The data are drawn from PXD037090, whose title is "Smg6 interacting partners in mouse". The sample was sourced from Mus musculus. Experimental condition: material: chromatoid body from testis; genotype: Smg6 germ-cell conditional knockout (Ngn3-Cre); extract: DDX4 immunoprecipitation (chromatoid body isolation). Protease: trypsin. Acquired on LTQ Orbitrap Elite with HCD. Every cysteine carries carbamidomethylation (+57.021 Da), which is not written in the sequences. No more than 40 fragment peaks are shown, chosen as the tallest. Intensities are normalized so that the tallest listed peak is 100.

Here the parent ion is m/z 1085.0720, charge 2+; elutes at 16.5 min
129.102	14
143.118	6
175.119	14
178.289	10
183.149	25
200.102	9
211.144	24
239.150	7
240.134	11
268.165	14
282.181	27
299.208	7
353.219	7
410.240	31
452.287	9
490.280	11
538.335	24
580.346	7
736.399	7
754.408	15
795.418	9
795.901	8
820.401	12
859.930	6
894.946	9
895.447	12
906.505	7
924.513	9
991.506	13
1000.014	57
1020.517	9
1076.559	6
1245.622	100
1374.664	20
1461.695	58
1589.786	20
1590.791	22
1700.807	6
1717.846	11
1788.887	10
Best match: AVPIAQKSEPQSLSNEALMR
Certainty: confident, 99%
Other candidates: none in contention
Calculated monoisotopic mass: 2168.1260 Da
Matched intensity: 84%
Backbone bonds with an ion: 12 of 19
Organism: Mus musculus
Neutral mass: 2168.129 Da
Cleavage: one end was not made by the enzyme
Order not fixed by the main ion series: A1-V2, P10-Q11, S12-L13, S14-E16, A17-M19
Matched peaks: 143.118 a(2); 175.119 y(1); 183.149 int(PI-CO); 200.102 int(AQ); 211.144 int(PI); 268.165 b(3); 282.181 int(PIA); 410.240 int(PIAQ); 452.287 b(5); 490.280 y(4); 538.335 int(PIAQK); 580.346 b(6); 820.401 y(7); 894.946 y(16)++; 895.447 y(16)++ isotope; 906.505 b(9)-H2O; 924.513 b(9); 991.506 y(18)-NH3++; 1000.014 y(18)++; 1020.517 y(9); 1076.559 prec-NH3++; 1245.622 y(11); 1374.664 y(12); 1461.695 y(13); 1589.786 y(14); 1590.791 y(14) isotope; 1717.846 y(15); 1788.887 y(16)